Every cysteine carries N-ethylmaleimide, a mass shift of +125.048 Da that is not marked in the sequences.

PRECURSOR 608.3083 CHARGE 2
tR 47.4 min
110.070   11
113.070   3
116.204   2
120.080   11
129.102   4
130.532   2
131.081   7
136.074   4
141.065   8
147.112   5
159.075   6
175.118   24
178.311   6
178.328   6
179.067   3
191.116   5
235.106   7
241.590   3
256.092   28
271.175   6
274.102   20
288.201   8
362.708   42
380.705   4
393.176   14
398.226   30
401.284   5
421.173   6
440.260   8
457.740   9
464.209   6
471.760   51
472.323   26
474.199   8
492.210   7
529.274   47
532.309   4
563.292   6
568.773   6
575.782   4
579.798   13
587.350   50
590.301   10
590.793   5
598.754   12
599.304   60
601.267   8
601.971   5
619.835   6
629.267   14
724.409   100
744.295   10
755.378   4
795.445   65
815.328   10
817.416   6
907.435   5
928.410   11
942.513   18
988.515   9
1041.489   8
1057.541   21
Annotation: 175.118 y1+; 288.201 y2+; 401.284 y3+; 472.323 y4+; 587.350 y5+; 724.409 y6+; 362.708 y6++; 795.445 y7+; 398.226 y7++; 942.513 y8+; 471.760 y8++; 1057.541 y9+; 529.274 y9++; 579.798 y10++; 159.075 b2+; 274.102 b3+; 421.173 b4+; 492.210 b5+; 629.267 b6+; 744.295 b7+; 815.328 b8+; 928.410 b9+; 1041.489 b10+; 271.175 y2-NH3+; 141.065 b2-H2O+; 256.092 b3-H2O+; 474.199 b5-H2O+; 131.081 a2+; 393.176 a4+; 601.267 a6+; 599.304 p-H2O++; 110.070 H immonium; 120.080 F immonium
First choice: GTDFAHDAILR
How sure: 0.99
Mass error: -1.9 ppm
Share of listed intensity explained: 83%
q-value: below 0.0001
Source protein: ATP-dependent RNA helicase (FGENESH: predicted gene_5.589, A0A0K3CE24)
Location: 232-242
Specificity: one end was not made by the enzyme
Order not shown by the fragments: none

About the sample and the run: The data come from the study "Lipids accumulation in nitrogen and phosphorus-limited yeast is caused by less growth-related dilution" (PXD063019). The study's record names Yarrowia lipolytica and Rhodotorula toruloides. Recorded for this sample: strain: IFO0880; material: cells; method: label-free data-dependent acquisition, Orbitrap Fusion Lumos. Proteins were cut into peptides with trypsin. Which fragmentation method? HCD.